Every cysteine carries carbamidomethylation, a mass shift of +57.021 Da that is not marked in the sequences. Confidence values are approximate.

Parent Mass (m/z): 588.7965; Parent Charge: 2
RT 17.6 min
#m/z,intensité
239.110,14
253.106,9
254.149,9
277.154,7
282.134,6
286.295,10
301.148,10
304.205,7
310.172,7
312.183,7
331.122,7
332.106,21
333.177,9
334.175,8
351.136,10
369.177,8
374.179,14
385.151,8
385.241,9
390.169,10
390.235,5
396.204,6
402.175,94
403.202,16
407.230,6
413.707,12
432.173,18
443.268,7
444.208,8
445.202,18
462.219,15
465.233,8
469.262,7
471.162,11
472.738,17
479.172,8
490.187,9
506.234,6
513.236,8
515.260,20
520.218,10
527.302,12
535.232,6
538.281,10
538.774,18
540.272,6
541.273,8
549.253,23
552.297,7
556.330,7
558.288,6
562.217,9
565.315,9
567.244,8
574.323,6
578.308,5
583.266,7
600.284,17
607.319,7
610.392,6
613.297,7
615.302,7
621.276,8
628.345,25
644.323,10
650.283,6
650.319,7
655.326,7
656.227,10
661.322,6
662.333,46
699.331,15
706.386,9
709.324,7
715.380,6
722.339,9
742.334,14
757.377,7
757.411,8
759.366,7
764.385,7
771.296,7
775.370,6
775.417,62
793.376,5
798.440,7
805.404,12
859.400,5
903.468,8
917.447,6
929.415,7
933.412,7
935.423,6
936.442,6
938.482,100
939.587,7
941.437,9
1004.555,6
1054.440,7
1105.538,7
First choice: THYIISEDAK [near certain, 99%]
Chemical formula: C52H81N13O18; Calculated mass: 1175.5823 Da; Cleavages seen: 7 of 9; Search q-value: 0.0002; Observed mass: 1175.578 Da; Residues the ladder does not order: D8-K10
Labelled peaks: 938.482 = y8+, 402.175 = b3+, 775.417 = y7+, 662.333 = y6+, 628.345 = b5+, 549.253 = y5+, 332.106 = internal SED, 515.260 = b4+, 462.219 = y4+, 239.110 = b2+, 374.179 = a3+, 413.707 = b7-H2O++, 644.323 = y6-H2O+, 538.281 = y9++, 941.437 = b8-H2O+, 333.177 = y3+, 757.411 = y7-H2O+, 444.208 = y4-H2O+, 277.154 = internal YI, 715.380 = b6+

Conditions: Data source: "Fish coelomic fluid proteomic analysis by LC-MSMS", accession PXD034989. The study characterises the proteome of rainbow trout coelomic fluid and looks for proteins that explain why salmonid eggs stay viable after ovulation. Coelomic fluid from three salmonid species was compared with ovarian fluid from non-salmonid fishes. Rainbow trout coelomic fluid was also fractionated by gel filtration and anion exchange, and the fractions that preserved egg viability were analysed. Digestion of the proteins employed trypsin. Acquisition instrument: timsTOF Pro.